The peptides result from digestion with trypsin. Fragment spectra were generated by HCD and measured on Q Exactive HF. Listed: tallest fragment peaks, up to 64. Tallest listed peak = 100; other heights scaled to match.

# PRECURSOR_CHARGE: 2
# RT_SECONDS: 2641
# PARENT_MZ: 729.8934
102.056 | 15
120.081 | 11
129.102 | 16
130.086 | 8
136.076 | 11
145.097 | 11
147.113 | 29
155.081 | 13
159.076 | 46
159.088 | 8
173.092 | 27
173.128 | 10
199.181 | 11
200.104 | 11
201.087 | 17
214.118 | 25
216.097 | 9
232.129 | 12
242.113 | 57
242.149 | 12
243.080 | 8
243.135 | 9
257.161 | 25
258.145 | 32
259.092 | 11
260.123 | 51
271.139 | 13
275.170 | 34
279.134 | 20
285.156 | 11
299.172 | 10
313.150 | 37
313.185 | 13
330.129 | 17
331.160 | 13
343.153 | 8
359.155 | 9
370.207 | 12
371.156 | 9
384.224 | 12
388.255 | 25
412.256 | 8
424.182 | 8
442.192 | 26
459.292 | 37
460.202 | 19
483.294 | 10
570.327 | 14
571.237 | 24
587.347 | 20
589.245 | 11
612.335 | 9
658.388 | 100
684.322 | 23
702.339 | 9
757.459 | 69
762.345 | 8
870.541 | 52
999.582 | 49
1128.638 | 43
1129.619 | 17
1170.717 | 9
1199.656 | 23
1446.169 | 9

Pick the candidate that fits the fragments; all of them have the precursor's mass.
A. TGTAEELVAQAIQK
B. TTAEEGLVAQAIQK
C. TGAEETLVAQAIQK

A; TGTAEELVAQAIQK. Matched b and y ions stand at 15 for A, 10 for B and 12 for C.

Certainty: very high, 99%
Fragment ions: y6 (658.39); y7 (757.46); b3-H2O (242.11); y8 (870.54); b3 (260.12); y9 (999.58); b2 (159.08); y4 (459.29); b4-H2O (313.15); y2 (275.17); y2-NH3 (258.15); y1 (147.11); internal TA (173.09); b5-H2O (442.19); y2-H2O (257.16); y3 (388.26); b6-H2O (571.24); b7-H2O (684.32); y11 (1199.66); y5 (587.35); b5 (460.20); internal AE (201.09); internal AEE (330.13); y1-H2O (129.10); imm. E (102.06); y5-NH3 (570.33); internal AQA (271.14); internal QAI (313.19); b4 (331.16); internal TA-H2O (155.08); internal VAQA (370.21); a3 (232.13); internal AQAI (384.22); internal IQ (242.15); internal AQ (200.10); internal EE (259.09); b6 (589.25); internal TA-CO (145.10); internal VAQ (299.17); internal EL (243.14); internal GTAE (359.16); y1-NH3 (130.09); internal LVAQ (412.26)